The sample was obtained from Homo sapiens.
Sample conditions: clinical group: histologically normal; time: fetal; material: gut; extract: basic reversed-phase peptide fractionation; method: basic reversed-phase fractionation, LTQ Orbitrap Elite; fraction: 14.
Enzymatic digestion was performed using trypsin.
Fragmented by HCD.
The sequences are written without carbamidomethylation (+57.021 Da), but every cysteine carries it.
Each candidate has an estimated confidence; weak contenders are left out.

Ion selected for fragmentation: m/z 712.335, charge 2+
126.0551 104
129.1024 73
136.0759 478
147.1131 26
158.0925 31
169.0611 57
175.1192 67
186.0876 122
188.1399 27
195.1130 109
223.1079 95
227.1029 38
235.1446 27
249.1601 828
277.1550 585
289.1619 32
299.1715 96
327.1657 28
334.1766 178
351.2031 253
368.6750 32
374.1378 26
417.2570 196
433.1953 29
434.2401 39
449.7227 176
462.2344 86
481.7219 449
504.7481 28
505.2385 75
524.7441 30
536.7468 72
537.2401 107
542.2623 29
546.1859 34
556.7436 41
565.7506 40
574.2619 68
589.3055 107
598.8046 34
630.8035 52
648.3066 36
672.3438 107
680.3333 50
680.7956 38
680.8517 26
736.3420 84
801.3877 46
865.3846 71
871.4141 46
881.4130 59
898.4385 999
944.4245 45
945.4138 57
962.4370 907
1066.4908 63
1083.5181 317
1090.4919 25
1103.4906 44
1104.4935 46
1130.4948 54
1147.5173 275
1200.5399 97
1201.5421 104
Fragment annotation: 898.4385 [y8-CH4SO] | 962.4370 [y8] | 249.1601 [a2] | 277.1550 [b2] | 136.0759 [imm. Y] | 481.7219 [y8(2+)] | 1083.5181 [y10-CH4SO] | 1147.5173 [y10] | 417.2570 [y3] | 334.1766 [b3] | 449.7227 [y8-CH4SO(2+)] | 186.0876 [int(GQ)] | 672.3438 [y6-CH4SO] | 589.3055 [y5] | 537.2401 [y9-NH3(2+)] | 299.1715 [int(LGQ)] | 462.2344 [b4] | 736.3420 [y6] | 536.7468 [y9-H2O(2+)] | 865.3846 [y7] | 574.2619 [y10(2+)] | 175.1192 [y1] | 945.4138 [y8-NH3] | 1130.4948 [y10-NH3] | 630.8035 [y11(2+)] | 680.3333 [precursor-CH4SO(2+)] | 801.3877 [y7-CH4SO] | 944.4245 [y8-H2O] | 565.7506 [y10-NH3(2+)] | 434.2401 [a4] | 227.1029 [int(PE)] | 598.8046 [y11-CH4SO(2+)] | 546.1859 [int(PEM[+15.9949]GD)] | 368.6750 [y6(2+)] | 289.1619 [y2] | 158.0925 [y1-NH3] | 433.1953 [y7(2+)] | 542.2623 [b5-NH3] | 374.1378 [int(PEM[+15.9949])] | 1090.4919 [y9]
Leading candidate: YLGQPEM[+15.9949]GDKNR [0.99]
Modifications: oxidation on M7
Explained intensity: 82%
Source protein: Mediator of RNA polymerase II transcription subunit 18 (MED18, Q9BUE0)
Position in protein: 87-98